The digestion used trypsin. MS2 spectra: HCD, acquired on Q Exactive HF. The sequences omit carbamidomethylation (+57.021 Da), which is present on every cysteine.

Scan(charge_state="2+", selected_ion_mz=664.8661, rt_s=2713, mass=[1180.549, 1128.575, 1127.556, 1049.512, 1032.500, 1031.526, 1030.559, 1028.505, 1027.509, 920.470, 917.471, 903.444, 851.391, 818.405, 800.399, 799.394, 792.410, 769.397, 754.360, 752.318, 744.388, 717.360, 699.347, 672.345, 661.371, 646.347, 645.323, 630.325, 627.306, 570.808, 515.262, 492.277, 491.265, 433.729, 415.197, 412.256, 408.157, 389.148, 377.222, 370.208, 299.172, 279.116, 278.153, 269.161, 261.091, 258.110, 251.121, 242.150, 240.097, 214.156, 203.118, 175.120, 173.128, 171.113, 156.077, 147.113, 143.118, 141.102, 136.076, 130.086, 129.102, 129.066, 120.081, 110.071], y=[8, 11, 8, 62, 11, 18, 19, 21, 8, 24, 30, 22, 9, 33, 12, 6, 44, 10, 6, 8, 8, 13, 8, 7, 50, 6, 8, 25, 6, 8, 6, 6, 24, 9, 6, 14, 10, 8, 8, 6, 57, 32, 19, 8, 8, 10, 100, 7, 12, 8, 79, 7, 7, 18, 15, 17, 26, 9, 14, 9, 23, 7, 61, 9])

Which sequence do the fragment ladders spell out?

The precursor m/z of 664.8661 at charge 2+ translates to a neutral mass of 1327.718 Da.

y ladder, starting at 19.018 for water plus a proton, read from the C-terminus:
y1 156.077: +137.059 = H
y2 269.161: +113.084 = L/I
y3 370.208: +101.047 = T
y5 630.325: +260.117 = perhaps L/I + M(+15.99), or P + Y (order unknown)
y6 717.360: +87.035 = S
y7 818.405: +101.045 = T
y8 917.471: +99.066 = V
y9 1030.559: +113.088 = L/I
Between the last y ion and the whole peptide (MH+): 298.17 = a gap, not read here

Starting from a proton (1.007), the b series reads from the N-terminus:
b2 171.113: +170.106 = perhaps A + V, or G + L/I (order unknown)
b3 299.172: +128.059 = Q
b4 412.256: +113.084 = L/I

From these steps alone: {170.106}QLVTS{260.117}TLH. I and L are not distinguished.

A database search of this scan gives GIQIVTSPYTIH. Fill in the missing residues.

170.106: GI, 170.106 by calculation
260.117: PY, 260.116 by calculation
Peptide mass: 1327.714 Da (calculated).

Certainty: almost certain, 99%
Labelled peaks: y1+ 156.08; y2+ 269.16; y3+ 370.21; y5+ 630.33; y6+ 717.36; y7+ 818.41; y8+ 917.47; y9+ 1030.56; b2+ 171.11; b3+ 299.17; b4+ 412.26; y4-H2O+ 515.26; y6-H2O+ 699.35; y7-H2O+ 800.40; y10-H2O++ 570.81; a2+ 143.12; immonium H 110.07; immonium Y 136.08